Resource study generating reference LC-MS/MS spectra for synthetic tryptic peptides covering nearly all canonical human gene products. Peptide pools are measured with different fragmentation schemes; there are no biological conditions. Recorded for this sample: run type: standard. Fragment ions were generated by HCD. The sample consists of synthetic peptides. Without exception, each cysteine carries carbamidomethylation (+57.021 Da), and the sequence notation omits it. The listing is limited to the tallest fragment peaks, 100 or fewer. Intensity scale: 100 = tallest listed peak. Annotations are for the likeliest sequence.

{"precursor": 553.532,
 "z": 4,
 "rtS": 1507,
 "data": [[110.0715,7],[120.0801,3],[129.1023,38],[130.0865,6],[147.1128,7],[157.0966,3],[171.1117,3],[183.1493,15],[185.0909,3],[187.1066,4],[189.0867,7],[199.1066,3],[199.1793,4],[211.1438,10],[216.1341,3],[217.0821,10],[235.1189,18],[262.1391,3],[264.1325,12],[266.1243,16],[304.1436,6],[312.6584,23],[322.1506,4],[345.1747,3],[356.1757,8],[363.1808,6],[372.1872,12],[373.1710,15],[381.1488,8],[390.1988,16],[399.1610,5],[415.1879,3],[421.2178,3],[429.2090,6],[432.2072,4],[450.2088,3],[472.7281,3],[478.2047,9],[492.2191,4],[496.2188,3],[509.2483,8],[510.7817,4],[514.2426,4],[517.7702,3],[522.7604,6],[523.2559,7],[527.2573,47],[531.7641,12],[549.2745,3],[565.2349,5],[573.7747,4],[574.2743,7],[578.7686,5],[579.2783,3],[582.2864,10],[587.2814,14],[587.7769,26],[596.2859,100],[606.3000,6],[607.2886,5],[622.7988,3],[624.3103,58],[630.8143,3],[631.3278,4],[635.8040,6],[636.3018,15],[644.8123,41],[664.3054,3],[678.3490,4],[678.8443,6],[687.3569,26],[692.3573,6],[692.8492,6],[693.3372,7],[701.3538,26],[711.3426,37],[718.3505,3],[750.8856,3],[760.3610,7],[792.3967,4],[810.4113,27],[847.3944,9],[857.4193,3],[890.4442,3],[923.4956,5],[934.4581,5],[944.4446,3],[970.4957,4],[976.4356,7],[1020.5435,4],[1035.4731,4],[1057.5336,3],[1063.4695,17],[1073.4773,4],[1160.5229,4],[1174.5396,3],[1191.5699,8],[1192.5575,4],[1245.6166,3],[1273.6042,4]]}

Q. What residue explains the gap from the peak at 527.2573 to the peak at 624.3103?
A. The residue matching the gap of 97.0530 is proline (P), residue mass 97.0528.

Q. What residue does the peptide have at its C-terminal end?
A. Lysine [K].

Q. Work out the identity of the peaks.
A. 110.0715: imm(H) | 120.0801: imm(F) | 129.1023: y1-18 | 130.0865: y1-17 | 147.1128: y1 | 157.0966: SP-28 internal | 183.1493: PL-28 internal | 185.0909: SP internal | 187.1066: VS internal | 189.0867: SE-28 internal | 199.1066: b2-17 | 211.1438: PL internal | 216.1341: b2 | 217.0821: SE internal | 235.1189: PH internal | 262.1391: y2 | 264.1325: y4^2+ | 266.1243: HQ internal | 304.1436: y5-17^2+ | 312.6584: y5^2+ | 322.1506: SPH internal | 345.1747: b3 | 356.1757: y6^2+ | 372.1872: y3-18 | 373.1710: y3-17 | 381.1488: HQD internal | 390.1988: y3 | 421.2178: VSPH internal | 432.2072: b4 | 450.2088: SPHQ internal | 472.7281: b8-17^2+ | 478.2047: PHQD internal | 509.2483: y4-18 | 510.7817: y9^2+ | 522.7604: b9-18^2+ | 523.2559: b9-17^2+ | 527.2573: y4 | 531.7641: b9^2+ | 549.2745: prec-17^4+ | 587.2814: b10-18^2+ | 587.7769: b10-17^2+ | 596.2859: b10^2+ | 606.3000: y5-18 | 607.2886: y5-17 | 624.3103: y5 | 635.8040: b11-18^2+ | 636.3018: b11-17^2+ | 644.8123: b11^2+ | 693.3372: y6-18 | 701.3538: b12^2+ | 711.3426: y6 | 750.8856: b13^2+ | 760.3610: PFRETE internal | 792.3967: y7-18 | 810.4113: y7 | 923.4956: y8 | 944.4446: b8-17 | 1020.5435: y9 | 1174.5396: b10-17 | 1191.5699: b10

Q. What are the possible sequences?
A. KSESPFRETEPLVSPHQDK (prob. 0.99)

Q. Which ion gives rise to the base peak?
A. That peak, m/z 596.2859, is b10^2+: the first 10 residues (KSESPFRETE), charge 2+.